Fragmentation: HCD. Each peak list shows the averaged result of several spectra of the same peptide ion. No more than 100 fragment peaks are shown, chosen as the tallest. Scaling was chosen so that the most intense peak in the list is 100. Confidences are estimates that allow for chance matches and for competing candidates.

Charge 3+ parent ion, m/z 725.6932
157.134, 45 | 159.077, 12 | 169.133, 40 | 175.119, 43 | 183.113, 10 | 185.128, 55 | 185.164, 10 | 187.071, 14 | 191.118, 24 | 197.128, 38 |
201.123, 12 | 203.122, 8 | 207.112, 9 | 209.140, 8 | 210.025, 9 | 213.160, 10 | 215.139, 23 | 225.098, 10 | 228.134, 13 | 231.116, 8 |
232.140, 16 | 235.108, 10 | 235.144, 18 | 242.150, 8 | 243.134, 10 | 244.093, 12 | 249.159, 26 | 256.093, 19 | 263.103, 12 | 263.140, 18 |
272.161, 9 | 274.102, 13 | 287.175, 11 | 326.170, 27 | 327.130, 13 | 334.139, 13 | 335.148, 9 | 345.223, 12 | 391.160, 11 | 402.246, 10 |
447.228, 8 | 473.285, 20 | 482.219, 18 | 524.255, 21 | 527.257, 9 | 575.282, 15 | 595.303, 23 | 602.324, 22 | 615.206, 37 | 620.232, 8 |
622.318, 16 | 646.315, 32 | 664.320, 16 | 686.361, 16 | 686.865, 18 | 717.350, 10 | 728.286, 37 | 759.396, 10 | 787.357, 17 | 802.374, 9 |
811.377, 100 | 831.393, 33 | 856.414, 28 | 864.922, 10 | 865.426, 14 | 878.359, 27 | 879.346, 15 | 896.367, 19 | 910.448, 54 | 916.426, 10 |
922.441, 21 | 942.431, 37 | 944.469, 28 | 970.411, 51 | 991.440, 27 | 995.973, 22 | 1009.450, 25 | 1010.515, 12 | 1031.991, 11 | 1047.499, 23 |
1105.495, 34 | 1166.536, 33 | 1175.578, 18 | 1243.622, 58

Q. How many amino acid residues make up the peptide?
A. It has 18 residues.

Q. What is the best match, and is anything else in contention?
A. IAFDQNDKPVHVSELFC[+57.0215]R [99%]

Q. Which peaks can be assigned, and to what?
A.
175.12,y1+
335.15,y2+
482.22,y3+
595.30,y4+
811.38,y6+
910.45,y7+
1047.50,y8+
524.26,y8++
1243.62,y10+
622.32,y10++
686.36,y11++
864.92,y14++
922.44,y15++
995.97,y16++
664.32,y16+++
185.13,b2+
447.23,b4+
575.28,b5+
856.41,y14-NH3++
157.13,a2+
334.14,int. AFD
391.16,int. FDQ
686.87,y11++ isotope
865.43,y14++ isotope